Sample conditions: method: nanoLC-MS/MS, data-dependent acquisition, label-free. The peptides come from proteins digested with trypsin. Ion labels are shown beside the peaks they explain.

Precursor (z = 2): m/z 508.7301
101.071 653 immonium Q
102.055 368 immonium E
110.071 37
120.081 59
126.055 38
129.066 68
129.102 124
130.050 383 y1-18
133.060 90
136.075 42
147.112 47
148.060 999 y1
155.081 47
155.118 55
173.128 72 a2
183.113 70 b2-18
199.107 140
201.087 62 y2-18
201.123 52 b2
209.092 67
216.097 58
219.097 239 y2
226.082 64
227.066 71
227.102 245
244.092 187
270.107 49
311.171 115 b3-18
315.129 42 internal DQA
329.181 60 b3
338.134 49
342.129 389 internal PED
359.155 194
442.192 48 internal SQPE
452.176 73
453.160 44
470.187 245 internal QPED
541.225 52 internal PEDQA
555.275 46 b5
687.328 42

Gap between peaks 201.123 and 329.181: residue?
Gap: 128.058 | Match: glutamine (Q) | Residue mass: 128.059

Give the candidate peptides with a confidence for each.
LSQPEDQAE - confident